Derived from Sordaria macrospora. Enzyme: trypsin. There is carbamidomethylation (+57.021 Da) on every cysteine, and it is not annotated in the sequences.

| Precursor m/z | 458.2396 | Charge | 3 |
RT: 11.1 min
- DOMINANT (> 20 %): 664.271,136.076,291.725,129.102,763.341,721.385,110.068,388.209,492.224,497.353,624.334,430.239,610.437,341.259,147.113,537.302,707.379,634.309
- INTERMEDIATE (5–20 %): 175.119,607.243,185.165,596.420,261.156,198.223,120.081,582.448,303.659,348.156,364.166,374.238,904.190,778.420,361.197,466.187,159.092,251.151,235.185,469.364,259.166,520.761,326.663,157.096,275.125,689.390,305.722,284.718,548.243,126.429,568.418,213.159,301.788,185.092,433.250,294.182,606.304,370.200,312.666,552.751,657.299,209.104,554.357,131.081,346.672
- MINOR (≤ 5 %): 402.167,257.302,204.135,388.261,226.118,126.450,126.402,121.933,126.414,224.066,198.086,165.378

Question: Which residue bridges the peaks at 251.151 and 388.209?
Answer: The observed gap, 137.058, agrees with the residue mass of histidine (H), 137.059.

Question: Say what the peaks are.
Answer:
- y1+, 147.113
- y2+, 261.156
- y2++, 131.081
- y3+, 374.238
- y4+, 537.302
- y5+, 624.334
- y5++, 312.666
- y6+, 721.385
- y6++, 361.197
- b2+, 251.151
- b3+, 388.209
- b5++, 326.663
- y1-H2O+, 129.102
- b3-H2O+, 370.200
- b5-H2O+, 634.309
- internal PSY, 348.156
- immonium Y, 136.076

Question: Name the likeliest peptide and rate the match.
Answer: IHHYTPSYLNK
Estimated confidence: very strong, 99%

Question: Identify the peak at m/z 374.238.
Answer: The ion at m/z 374.238 is y3+, corresponding to the last 3 residues (LNK), charge 1+.